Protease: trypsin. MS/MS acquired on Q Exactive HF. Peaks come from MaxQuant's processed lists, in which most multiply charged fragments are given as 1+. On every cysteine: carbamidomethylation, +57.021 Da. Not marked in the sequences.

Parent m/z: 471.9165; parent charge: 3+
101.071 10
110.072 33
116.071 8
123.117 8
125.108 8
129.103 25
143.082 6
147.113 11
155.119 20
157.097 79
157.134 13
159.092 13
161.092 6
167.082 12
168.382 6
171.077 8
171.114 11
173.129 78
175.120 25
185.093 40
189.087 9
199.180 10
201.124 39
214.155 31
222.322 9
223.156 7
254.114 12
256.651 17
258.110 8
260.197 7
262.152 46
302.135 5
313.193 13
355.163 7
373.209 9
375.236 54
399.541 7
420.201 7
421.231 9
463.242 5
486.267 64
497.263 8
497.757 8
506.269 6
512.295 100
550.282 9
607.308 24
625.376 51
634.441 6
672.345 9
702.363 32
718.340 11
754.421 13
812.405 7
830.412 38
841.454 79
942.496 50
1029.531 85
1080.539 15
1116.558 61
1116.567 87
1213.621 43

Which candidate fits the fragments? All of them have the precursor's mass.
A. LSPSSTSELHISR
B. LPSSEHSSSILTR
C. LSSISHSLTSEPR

Pick A, LSPSSTSELHISR.

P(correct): 99%
Peak identities:
110.072: imm(H)
157.097: internal SP-CO
161.092: internal ST-CO
167.082: internal SP-H2O
171.077: internal ST-H2O
173.129: a2
175.120: y1
185.093: internal SP
189.087: internal ST
201.124: b2
256.651: y4++
262.152: y2
313.193: y5++
375.236: y3
421.231: y7++
463.242: y8-NH3++
506.269: y9-H2O++
512.295: y4
607.308: y11++
625.376: y5
754.421: y6
841.454: y7
942.496: y8
1029.531: y9
1116.567: y10
1213.621: y11